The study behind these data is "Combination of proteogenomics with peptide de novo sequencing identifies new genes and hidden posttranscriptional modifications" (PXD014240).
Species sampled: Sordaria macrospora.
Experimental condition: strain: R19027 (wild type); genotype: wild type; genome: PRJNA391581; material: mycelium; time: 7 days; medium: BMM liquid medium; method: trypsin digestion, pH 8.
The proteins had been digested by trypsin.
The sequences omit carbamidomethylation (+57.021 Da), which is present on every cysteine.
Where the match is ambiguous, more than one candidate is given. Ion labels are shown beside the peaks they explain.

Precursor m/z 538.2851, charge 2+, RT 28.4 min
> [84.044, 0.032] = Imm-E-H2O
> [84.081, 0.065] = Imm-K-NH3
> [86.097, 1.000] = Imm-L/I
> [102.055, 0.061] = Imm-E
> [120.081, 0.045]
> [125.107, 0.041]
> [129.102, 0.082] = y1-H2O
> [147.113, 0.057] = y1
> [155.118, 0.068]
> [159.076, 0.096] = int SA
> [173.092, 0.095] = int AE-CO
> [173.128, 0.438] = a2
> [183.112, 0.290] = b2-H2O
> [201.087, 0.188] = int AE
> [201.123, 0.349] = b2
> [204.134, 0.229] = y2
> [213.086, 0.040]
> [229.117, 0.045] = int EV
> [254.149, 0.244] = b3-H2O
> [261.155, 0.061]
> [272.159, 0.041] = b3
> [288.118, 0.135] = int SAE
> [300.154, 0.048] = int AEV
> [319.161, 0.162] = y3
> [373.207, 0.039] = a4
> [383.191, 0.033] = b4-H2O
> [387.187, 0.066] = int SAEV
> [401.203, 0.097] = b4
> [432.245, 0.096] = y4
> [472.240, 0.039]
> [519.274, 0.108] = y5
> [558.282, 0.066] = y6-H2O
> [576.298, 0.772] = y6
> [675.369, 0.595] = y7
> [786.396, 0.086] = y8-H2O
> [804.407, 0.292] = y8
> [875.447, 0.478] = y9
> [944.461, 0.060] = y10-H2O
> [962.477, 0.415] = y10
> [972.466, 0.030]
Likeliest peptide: LSAEVGSLDGK 99%
Modifications: none; Chemical formula: C45H78N12O18; Precursor error: -0.1 ppm; Bonds covered: 10 of 10; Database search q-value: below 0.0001; Source protein: DUF3176 domain containing protein (SMACR_07646, A0A8S8ZSX9); Position in protein: 745-755; Measured neutral mass: 1074.556 Da